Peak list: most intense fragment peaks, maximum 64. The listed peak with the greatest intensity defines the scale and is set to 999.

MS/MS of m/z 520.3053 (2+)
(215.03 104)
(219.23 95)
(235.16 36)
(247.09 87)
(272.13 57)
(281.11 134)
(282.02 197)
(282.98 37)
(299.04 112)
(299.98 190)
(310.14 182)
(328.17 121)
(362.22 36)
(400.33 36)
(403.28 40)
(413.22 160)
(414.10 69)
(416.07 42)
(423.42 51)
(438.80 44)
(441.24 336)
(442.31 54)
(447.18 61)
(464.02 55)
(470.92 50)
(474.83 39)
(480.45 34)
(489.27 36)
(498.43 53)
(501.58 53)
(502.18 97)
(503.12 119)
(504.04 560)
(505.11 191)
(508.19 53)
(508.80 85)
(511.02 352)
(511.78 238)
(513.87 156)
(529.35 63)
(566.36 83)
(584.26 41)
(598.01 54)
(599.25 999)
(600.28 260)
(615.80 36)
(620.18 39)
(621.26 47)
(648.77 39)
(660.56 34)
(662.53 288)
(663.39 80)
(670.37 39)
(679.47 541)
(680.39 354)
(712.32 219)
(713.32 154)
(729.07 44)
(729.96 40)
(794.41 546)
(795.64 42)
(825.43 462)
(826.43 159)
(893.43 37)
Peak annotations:
215.03 → b2+
310.14 → b3-H2O+
328.17 → b3+
413.22 → y7++ or a4+
441.24 → b4+
442.31 → b4+ isotope
502.18 → y4+
511.02 → p-H2O++
599.25 → y5+
600.28 → y5+ isotope
712.32 → y6+
825.43 → y7+
826.43 → y7+ isotope
893.43 → b8+
Match: ITILPPEEK
Match confidence: firm
Lower-ranked matches: none in contention
Calculated mass: 1038.5961 Da
Mass error: -0.1 ppm
Intensity explained: 39%
Cleavages seen: 5 of 8
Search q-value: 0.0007
Observed mass: 1038.596 Da
Order not fixed by the main ion series: I1-T2, P6-E8

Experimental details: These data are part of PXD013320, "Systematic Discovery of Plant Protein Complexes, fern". Taxon: Ceratopteris richardii. The sample: run type: fraction series; material: frond extract; extract: native extract, size exclusion chromatography. Protease: trypsin. Instrument used: Orbitrap Fusion. Low-resolution MS/MS; allow 0.5 m/z on fragment masses.